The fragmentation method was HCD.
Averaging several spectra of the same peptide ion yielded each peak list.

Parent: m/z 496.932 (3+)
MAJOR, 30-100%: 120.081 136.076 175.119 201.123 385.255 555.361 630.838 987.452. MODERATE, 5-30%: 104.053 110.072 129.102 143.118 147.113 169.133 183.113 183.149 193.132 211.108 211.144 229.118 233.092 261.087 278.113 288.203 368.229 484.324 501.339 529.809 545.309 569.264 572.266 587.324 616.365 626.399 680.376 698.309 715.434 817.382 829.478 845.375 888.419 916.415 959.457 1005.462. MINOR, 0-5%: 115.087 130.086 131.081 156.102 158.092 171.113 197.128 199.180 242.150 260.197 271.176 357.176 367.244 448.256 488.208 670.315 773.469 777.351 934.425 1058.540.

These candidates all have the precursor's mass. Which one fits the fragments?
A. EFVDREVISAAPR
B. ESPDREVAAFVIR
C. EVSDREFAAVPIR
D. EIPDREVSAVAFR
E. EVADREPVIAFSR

The answer is C. Matching the b and y ions to the spectrum gives 2 for A, 3 for B, 15 for C, 2 for D and 4 for E.

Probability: 99%
Peak labels:
* 120.081 = F immonium
* 143.118 = internal-AV-CO
* 158.092 = y1-NH3+
* 169.133 = internal-VP-CO
* 171.113 = internal-AV
* 175.119 = y1+
* 183.149 = internal-PI-CO
* 193.132 = y3++
* 197.128 = internal-VP
* 201.123 = a2+
* 211.108 = b2-H2O+
* 211.144 = internal-PI
* 229.118 = b2+
* 242.150 = internal-AAV
* 271.176 = y2-NH3+
* 288.203 = y2+
* 367.244 = y3-H2O+
* 368.229 = y3-NH3+
* 385.255 = y3+
* 484.324 = y4+
* 488.208 = internal-SDRE
* 529.809 = y9++
* 555.361 = y5+
* 569.264 = b5-H2O+
* 587.324 = y10++
* 626.399 = y6+
* 630.838 = y11++
* 680.376 = y12++
* 698.309 = b6-H2O+
* 773.469 = y7+
* 845.375 = b7-H2O+
* 916.415 = b8-H2O+
* 934.425 = b8+
* 987.452 = b9-H2O+
* 1005.462 = b9+